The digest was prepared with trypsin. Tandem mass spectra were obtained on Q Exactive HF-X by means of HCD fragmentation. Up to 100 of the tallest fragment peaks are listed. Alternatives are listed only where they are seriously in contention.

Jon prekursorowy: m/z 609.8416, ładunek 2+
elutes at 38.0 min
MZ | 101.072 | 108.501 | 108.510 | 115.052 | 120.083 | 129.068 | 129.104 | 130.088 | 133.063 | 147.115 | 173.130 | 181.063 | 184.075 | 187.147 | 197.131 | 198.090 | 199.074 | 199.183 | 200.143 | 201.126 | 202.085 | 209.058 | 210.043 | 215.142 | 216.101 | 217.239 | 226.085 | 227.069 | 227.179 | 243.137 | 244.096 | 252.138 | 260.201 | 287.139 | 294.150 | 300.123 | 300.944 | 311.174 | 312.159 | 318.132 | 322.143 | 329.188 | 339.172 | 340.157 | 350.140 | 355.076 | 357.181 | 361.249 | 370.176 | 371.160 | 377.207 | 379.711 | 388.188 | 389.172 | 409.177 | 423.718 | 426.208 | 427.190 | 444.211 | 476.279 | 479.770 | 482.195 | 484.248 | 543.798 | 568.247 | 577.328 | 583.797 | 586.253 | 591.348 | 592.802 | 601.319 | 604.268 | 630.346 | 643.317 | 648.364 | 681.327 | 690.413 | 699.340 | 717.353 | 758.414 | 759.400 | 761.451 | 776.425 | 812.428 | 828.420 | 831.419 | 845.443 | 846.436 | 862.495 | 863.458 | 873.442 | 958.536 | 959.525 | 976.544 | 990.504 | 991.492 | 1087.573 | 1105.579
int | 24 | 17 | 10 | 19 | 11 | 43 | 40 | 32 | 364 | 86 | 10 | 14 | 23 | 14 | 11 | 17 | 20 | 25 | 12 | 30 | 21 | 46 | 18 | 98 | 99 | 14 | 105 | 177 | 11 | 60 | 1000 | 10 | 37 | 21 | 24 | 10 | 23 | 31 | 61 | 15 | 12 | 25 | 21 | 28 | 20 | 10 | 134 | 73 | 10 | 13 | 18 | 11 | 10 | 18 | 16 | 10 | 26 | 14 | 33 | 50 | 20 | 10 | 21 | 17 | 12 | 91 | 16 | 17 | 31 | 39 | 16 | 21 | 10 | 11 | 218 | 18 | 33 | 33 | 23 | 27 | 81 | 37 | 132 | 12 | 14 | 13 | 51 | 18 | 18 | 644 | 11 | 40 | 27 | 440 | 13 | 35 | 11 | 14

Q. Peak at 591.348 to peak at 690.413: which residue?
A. The two peaks differ by 99.065; this matches valine (V), residue mass 99.068.

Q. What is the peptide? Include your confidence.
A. LENTAVTLTEK
Match confidence: 99%

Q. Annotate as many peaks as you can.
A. {"y1-H2O": 129.10, "y1-NH3": 130.09, "y1": 147.12, "a2": 215.14, "b2": 243.14, "internal-NTA": 287.14, "a3": 329.19, "b3-H2O": 339.17, "b3-NH3": 340.16, "b3": 357.18, "y3": 377.21, "y9-H2O^2": 479.77, "y5": 591.35, "y6": 690.41, "y7": 761.45, "y8": 862.50, "y9-H2O": 958.54, "y9-NH3": 959.53, "y9": 976.54, "y10-H2O": 1087.57, "y10": 1105.58}
Looks chimeric with: DQLSQATDTIK/2 at m/z 610.32, with b2 244.10, y2 260.20, y3 361.25, b4 444.21, y4 476.28, y5 577.33, b6 643.32, y6 648.36, y7 776.43, y8 863.46